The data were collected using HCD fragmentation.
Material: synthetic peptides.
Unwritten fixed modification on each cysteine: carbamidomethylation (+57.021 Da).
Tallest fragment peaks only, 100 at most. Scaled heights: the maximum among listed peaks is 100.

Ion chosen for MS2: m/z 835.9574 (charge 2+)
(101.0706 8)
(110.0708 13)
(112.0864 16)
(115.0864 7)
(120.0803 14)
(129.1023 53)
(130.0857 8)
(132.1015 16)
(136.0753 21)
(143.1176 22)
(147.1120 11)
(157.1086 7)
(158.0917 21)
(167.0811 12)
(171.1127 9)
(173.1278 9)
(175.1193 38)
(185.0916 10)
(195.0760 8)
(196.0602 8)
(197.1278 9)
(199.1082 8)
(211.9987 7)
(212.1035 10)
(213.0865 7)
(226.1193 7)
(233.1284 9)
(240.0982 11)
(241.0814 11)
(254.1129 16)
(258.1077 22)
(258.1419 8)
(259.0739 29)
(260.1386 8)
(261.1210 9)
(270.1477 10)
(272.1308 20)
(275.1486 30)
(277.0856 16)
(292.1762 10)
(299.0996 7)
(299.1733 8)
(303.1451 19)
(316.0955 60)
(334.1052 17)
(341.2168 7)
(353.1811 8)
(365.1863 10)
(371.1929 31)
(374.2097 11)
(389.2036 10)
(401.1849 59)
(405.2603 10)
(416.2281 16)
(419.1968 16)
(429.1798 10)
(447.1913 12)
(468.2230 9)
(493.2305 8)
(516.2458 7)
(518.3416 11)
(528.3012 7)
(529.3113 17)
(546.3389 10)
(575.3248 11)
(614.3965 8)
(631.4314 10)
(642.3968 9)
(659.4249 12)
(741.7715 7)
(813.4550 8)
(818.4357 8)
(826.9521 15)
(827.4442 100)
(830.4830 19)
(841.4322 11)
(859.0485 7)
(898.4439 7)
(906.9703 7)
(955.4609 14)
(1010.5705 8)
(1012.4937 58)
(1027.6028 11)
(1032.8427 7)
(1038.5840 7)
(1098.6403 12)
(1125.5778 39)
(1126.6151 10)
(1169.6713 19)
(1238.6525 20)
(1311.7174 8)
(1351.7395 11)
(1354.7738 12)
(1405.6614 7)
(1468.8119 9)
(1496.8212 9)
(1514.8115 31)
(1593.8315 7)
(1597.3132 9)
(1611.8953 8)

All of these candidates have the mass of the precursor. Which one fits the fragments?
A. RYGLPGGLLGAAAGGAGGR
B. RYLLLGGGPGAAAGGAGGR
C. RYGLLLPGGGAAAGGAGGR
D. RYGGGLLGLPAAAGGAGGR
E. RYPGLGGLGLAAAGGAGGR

Answer: B (RYLLLGGGPGAAAGGAGGR). Looking at matched b and y ions, we get 7 for A, 16 for B, 8 for C, 7 for D and 7 for E.

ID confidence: almost certain
What each peak is: imm R-NH3 112.09, imm Y 136.08, y1-H2O 157.11, y1-NH3 158.09, y1 175.12, int. GGP 212.10, int. PGA 226.12, y3-NH3 272.13, a2 292.18, b2-NH3 303.15, int. LLGG 341.22, a3 405.26, b3-NH3 416.23, a4 518.34, b11++ 528.30, b4-NH3 529.31, b4 546.34, a5 631.43, b5-NH3 642.40, b5 659.42, b8-NH3 813.46, prec-H2O++ 826.95, prec-NH3++ 827.44, b8 830.48, y11 841.43, y12 898.44, y13 955.46, y14 1012.49, b11-NH3 1038.58, a12 1098.64, y15 1125.58, b12 1126.62, y16 1238.65, b15 1311.72, y17 1351.74, b18 1496.82, y18 1514.81